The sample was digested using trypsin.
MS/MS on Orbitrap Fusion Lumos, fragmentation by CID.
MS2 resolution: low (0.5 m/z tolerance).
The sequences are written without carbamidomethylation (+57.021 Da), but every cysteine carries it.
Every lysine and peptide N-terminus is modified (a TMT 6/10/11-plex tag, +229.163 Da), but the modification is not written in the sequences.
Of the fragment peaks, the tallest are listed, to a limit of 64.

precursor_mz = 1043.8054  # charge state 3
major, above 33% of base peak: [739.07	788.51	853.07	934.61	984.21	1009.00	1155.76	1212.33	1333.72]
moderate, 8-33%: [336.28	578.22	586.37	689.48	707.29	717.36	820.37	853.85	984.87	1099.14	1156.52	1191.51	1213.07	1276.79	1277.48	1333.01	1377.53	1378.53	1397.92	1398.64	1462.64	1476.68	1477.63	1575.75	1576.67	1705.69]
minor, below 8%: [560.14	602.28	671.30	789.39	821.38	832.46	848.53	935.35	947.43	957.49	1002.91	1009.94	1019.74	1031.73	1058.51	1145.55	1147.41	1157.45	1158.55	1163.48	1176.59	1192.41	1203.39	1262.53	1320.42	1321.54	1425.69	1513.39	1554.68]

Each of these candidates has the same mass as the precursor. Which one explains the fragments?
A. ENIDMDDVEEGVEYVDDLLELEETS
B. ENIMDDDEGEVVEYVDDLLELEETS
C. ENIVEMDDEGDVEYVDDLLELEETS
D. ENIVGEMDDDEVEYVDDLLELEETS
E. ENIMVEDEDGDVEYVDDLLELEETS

Option B, ENIMDDDEGEVVEYVDDLLELEETS. The b and y ions that match come to 13 for A, 16 for B, 11 for C, 12 for D and 12 for E.

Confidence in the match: 0.99
Explained peaks:
336.28: y3
578.22: y5
586.37: b3
707.29: y6
717.36: b4
739.07: b11++
788.51: b12++
820.37: y7
821.38: y7 iso1
832.46: b5
853.07: b13++
934.61: b14++
947.43: b6
984.21: b15++
1099.14: b17++
1145.55: y10-H2O
1155.76: b18++
1163.48: y10
1191.51: b8
1192.41: b8 iso1
1212.33: b19++
1262.53: y11
1276.79: b20++
1333.01: b21++
1377.53: b10
1378.53: b10 iso1
1397.92: b22++
1425.69: y12
1462.64: b23++
1476.68: b11
1477.63: b11 iso1
1554.68: y13
1575.75: b12